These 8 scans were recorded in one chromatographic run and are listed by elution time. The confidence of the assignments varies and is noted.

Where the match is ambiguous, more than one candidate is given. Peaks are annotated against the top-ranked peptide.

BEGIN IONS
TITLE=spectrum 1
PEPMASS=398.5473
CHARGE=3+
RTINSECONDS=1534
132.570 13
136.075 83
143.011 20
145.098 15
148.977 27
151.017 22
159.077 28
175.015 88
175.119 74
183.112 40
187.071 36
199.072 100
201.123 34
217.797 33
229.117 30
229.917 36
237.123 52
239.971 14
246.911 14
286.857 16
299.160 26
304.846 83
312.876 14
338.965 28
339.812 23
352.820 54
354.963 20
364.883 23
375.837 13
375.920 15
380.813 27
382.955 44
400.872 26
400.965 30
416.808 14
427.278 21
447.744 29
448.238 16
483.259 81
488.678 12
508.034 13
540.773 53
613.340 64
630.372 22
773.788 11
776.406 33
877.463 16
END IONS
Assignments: 175.119 -> y1, 630.372 -> y5, 447.744 -> y7^2, 483.259 -> y8^2, 540.773 -> y9^2, 229.117 -> b2, 427.278 -> y3-NH3, 613.340 -> y5-NH3, 776.406 -> y6-NH3, 877.463 -> y7-NH3, 201.123 -> a2, 136.075 -> Imm-Y
Ranked matches:
- LDATYGELRR (prob. 90%)
Monoisotopic mass: 1192.6200 Da | Intensity explained: 34% | Bond coverage: 5 of 9 | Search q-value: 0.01 | From protein: Acetyl-CoA carboxylase (CUT6, A0A9P8NP38) | Position in protein: 2078-2087 | Order not fixed by the main ion series: T4-Y5, G6-R9

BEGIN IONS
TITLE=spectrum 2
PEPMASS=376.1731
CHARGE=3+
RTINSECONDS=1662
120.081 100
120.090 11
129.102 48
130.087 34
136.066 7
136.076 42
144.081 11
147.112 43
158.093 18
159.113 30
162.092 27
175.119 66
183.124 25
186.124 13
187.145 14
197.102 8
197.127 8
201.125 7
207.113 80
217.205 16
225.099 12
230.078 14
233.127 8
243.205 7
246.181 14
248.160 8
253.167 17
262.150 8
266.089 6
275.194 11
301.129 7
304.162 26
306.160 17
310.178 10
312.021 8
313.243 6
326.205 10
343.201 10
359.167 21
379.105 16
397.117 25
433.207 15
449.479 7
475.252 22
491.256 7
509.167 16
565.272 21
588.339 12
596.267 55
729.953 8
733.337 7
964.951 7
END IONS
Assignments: none made
Ranked matches: no peptide assigned

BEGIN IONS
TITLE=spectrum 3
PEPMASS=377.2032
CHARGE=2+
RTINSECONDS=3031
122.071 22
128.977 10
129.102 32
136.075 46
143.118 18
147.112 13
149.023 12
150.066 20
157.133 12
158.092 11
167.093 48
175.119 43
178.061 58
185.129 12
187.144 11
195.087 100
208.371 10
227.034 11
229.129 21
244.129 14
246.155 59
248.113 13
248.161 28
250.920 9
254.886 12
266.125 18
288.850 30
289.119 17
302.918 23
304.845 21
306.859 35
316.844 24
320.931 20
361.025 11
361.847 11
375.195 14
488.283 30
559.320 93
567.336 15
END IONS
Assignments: 175.119 -> y1, 246.155 -> y2, 375.195 -> y3, 488.283 -> y4, 559.320 -> y5, 195.087 -> b2, 266.125 -> b3, 158.092 -> y1-NH3, 229.129 -> y2-NH3, 248.113 -> b3-H2O, 167.093 -> a2, 157.133 -> internal AI-CO, 185.129 -> internal AI
Ranked matches:
- GHAIEAR (prob. 90%)
Monoisotopic mass: 752.3929 Da | Intensity explained: 47% | Bond coverage: 5 of 6 | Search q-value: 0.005 | From protein: 3-methylcrotonyl-CoA carboxylase subunit alpha (MccA) (KXV57_004123, A0A9P8NIW8) | Position in protein: 370-376 | Order not fixed by the main ion series: G1-H2

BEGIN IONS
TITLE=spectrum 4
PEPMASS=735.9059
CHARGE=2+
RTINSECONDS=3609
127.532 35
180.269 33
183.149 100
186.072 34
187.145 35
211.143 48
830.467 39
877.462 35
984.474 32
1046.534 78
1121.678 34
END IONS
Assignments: 830.467 -> y7, 1046.534 -> y9, 984.474 -> b9, 187.145 -> a2
Ranked matches:
- ITPLTDDDIQVLK (prob. 80%)
- anything else (prob. 20%)

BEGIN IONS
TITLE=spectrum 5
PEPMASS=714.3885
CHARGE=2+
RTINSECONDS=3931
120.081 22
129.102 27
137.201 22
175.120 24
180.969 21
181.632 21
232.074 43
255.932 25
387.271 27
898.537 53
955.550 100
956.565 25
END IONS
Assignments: 175.120 -> y1, 387.271 -> y3, 898.537 -> y8, 955.550 -> y9, 232.074 -> b2
Ranked matches:
- AC[+57.0215]AGLGPSVIDVLR (prob. 90%)
Monoisotopic mass: 1426.7602 Da | Intensity explained: 60% | Bond coverage: 5 of 13 | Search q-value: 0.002 | From protein: Ubiquitin 3 binding protein But2 C-terminal domain-containing protein (KXV57_003387, A0A9P8SUI9) | Position in protein: 29-42 | Order not fixed by the main ion series: A1-C2, A3-L5, P7-D11, V12-L13

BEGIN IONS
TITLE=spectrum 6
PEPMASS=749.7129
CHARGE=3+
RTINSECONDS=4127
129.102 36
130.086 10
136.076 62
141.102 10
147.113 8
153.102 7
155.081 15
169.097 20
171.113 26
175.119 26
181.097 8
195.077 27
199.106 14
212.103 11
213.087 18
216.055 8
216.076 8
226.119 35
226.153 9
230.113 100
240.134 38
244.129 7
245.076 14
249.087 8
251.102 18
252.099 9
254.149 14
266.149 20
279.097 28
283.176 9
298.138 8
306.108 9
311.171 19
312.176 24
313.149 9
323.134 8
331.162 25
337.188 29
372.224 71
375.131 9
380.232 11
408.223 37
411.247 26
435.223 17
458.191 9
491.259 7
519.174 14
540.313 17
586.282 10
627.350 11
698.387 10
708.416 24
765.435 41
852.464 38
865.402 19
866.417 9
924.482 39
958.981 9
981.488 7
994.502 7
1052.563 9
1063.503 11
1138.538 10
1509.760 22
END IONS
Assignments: 147.113 -> y1, 372.224 -> y3, 540.313 -> y5, 627.350 -> y6, 698.387 -> y7, 924.482 -> y9, 1052.563 -> y10, 1509.760 -> y15, 958.981 -> y20^2, 230.113 -> b2, 331.162 -> b3, 129.102 -> y1-H2O, 130.086 -> y1-NH3, 212.103 -> b2-H2O, 213.087 -> b2-NH3, 313.149 -> b3-H2O, 1063.503 -> b12-NH3, 240.134 -> internal PAA, 266.149 -> internal PPA, 298.138 -> internal PEA, 311.171 -> internal PAAA, 337.188 -> internal PPAA, 408.223 -> internal PPAAA, 458.191 -> internal PASSD, 586.282 -> internal PASSDK
Ranked matches:
- TQTPPAAAPASSDKPEASPAPQK (prob. 90%)
Monoisotopic mass: 2246.1179 Da | Intensity explained: 47% | Bond coverage: 10 of 22 | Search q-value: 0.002 | From protein: Eukaryotic translation initiation factor 3 subunit A (tif32, Q4WJQ1) | Position in protein: 1019-1041 | Order not fixed by the main ion series: T1-Q2, P4-A8, P9-D13, P15-E16, P19-A20, P21-Q22

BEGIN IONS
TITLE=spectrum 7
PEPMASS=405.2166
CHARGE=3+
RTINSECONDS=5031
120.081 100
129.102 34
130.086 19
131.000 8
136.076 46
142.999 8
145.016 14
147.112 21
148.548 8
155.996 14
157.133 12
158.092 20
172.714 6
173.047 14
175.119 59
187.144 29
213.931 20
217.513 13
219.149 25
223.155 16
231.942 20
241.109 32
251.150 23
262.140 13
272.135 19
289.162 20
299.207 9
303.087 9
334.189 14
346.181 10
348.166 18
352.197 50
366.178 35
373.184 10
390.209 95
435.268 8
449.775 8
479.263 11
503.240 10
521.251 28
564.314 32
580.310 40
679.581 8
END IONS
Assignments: 175.119 -> y1, 289.162 -> y2, 390.209 -> y3, 521.251 -> y4, 352.197 -> b3, 580.310 -> b5, 158.092 -> y1-NH3, 272.135 -> y2-NH3, 373.184 -> y3-NH3, 503.240 -> y4-H2O, 366.178 -> y6-H2O^2, 334.189 -> b3-H2O, 187.144 -> a2, 223.155 -> internal IH-CO, 251.150 -> internal IH, 346.181 -> internal IMT, 479.263 -> internal IHID
Ranked matches:
- TIHIDIMTNR (prob. 98%)
Monoisotopic mass: 1212.6285 Da | Intensity explained: 48% | Bond coverage: 6 of 9 | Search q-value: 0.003 | From protein: Protein transport protein sec31 (sec31, Q4X0M4) | Position in protein: 1232-1241 | Order not fixed by the main ion series: T1-H3, I4-D5

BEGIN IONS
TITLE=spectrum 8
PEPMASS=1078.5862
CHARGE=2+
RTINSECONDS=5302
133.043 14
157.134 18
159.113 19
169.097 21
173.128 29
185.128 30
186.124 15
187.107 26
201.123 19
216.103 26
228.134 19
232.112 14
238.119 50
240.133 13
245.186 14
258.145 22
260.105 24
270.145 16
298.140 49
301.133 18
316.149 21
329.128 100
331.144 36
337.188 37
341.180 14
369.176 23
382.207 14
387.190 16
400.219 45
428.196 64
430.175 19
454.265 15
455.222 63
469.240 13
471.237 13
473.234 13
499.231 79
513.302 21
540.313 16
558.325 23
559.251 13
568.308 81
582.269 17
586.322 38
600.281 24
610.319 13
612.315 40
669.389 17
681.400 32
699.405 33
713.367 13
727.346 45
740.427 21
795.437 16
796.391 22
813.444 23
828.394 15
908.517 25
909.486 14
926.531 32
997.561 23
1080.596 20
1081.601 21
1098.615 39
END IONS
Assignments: 245.186 -> y2, 187.107 -> b2, 258.145 -> b3, 473.234 -> b6, 586.322 -> b7, 699.405 -> b8, 813.444 -> b9, 926.531 -> b10, 997.561 -> b11, 1098.615 -> b12, 169.097 -> b2-H2O, 240.133 -> b3-H2O, 341.180 -> b4-H2O, 455.222 -> b6-H2O, 568.308 -> b7-H2O, 681.400 -> b8-H2O, 795.437 -> b9-H2O, 908.517 -> b10-H2O, 1080.596 -> b12-H2O, 159.113 -> a2, 558.325 -> a7, 228.134 -> internal GGL, 270.145 -> internal ATP, 298.140 -> internal LDS-H2O, 316.149 -> internal LDS, 329.128 -> internal PAC[+57.0215], 331.144 -> internal AC[+57.0215]V, 387.190 -> internal ALDS, 400.219 -> internal NIAT, 428.196 -> internal PAC[+57.0215]V, 430.175 -> internal TPAC[+57.0215], 499.231 -> internal PAC[+57.0215]VA, 612.315 -> internal PAC[+57.0215]VAL, 133.043 -> Imm-C(cam), 1081.601 -> b12-H2O isotope
Ranked matches:
- SVATGGLINIATPAC[+57.0215]VALDSII (prob. 90%)
Monoisotopic mass: 2155.1559 Da | Intensity explained: 65% | Bond coverage: 10 of 21 | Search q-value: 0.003 | From protein: Class I hydrophobin B (rodB, E9QT94) | Position in protein: 119-140 | Order not fixed by the main ion series: S1-V2, T4-G6, P13-S20

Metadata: The analysed material came from Aspergillus fumigatus CEA10. Surface proteins of Aspergillus fumigatus were labelled with Sulfo-NHS-LC-Biotin at several developmental stages (dormant conidia, swollen conidia, germlings, hyphae). Biotinylated samples were compared with non-biotinylated controls, and PBS and SDS extracts were analysed separately. Conditions of this sample: strain: CEA10; extract: SDS buffer extract. enzyme=trypsin. Spectra from Q Exactive HF.